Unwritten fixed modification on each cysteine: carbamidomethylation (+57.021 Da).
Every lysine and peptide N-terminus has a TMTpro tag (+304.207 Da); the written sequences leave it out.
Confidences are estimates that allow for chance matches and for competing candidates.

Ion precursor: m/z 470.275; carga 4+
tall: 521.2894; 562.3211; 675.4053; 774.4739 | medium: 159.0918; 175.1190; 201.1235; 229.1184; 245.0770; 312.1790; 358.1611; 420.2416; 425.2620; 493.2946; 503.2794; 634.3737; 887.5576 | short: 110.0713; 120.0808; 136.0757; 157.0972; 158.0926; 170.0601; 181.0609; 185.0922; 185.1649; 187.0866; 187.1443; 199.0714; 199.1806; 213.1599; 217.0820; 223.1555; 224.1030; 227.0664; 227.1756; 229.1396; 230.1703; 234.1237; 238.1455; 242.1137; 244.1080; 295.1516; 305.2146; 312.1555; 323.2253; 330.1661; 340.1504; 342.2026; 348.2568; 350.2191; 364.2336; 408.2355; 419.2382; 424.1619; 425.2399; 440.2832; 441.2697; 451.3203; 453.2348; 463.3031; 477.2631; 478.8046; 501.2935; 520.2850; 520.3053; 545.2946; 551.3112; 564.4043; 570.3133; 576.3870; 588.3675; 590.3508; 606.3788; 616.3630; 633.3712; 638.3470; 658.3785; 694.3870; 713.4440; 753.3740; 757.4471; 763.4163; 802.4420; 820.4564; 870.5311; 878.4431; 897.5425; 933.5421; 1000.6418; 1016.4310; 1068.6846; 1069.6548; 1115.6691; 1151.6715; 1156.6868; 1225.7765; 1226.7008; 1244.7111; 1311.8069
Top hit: DTIEDILVLHLHR
ID confidence: 0.99
Not ruled out: none
Calculated mass: 1877.0695 Da | Cleavages seen: 12 of 12 | Protein: Type II inositol 1,4,5-trisphosphate 5-phosphatase (Inpp5b, D4A2N2) | Protein's organism: Rattus norvegicus | Measured neutral mass: 1877.071 Da
Labelled peaks: immonium H 110.0713, y1-NH3 158.0926, y1 175.1190, int LV-CO 185.1649, int IL-CO 199.1806, int DI-CO 201.1235, int LV 213.1599, int ED-CO 217.0820, int ED-H2O 227.0664, int IL 227.1756, int DI 229.1184, int ED 245.0770, y2-NH3 295.1516, whole tag 305.2146, y2 312.1790, int IED-H2O 340.1504, int DIL 342.2026, int VLH 350.2191, int IED 358.1611, int LHL 364.2336, y3-NH3 408.2355, b1 420.2416, y3 425.2620, int DILV 441.2697, int LVLH 463.3031, a2 493.2946, int LHLH 501.2935, b2-H2O 503.2794, b2 521.2894, y4-NH3 545.2946, y4 562.3211, a3 606.3788, b3-H2O 616.3630, b3 634.3737, y5-NH3 658.3785, y5 675.4053, y6-NH3 757.4471, b4 763.4163, y6 774.4739, y7-NH3 870.5311, b5 878.4431, y7 887.5576, y8 1000.6418, y9 1115.6691, y10-H2O 1226.7008, y10 1244.7111

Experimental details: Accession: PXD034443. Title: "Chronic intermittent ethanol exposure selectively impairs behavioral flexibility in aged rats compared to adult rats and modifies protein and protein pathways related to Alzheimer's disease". The specimen is from Rattus norvegicus. Recorded for this sample: material: hippocampus; time: young adult (8 weeks old at start); tmt mix: ethanol gavage and water gavage rats; fraction: 3. Digested with trypsin. MS/MS acquired on Q Exactive HF.